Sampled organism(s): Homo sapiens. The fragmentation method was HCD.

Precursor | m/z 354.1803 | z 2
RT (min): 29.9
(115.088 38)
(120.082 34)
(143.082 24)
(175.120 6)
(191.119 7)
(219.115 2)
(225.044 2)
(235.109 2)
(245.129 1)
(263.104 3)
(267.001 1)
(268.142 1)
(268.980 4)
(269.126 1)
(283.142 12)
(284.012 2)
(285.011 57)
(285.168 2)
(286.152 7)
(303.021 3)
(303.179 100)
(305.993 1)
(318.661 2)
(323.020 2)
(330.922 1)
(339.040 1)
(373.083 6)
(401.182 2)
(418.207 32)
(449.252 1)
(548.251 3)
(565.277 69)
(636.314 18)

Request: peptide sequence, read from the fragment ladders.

With m/z 354.1803 and charge 2+, the precursor has a neutral mass of 706.346 Da.

Take water plus a proton (19.018) as the start and read the y series from the C-terminus:
y1 175.120: +156.102 = R
y2 303.179: +128.059 = Q
y3 418.207: +115.028 = D
y4 565.277: +147.070 = F
y5 636.314: +71.037 = A
Mass difference, last y ion to MH+: 71.04 = A

Calculated mass 706.340 Da; matched peptide AAFDQR.

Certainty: 99%
Peak annotations: 115.088 [a2]; 120.082 [F immonium]; 143.082 [b2]; 175.120 [y1]; 191.119 [internal-AF-CO]; 219.115 [internal-AF]; 235.109 [internal-FD-CO]; 263.104 [internal-FD]; 283.142 [y4++]; 285.168 [y2-H2O]; 286.152 [y2-NH3]; 303.179 [y2]; 318.661 [y5++]; 401.182 [y3-NH3]; 418.207 [y3]; 548.251 [y4-NH3]; 565.277 [y4]; 636.314 [y5]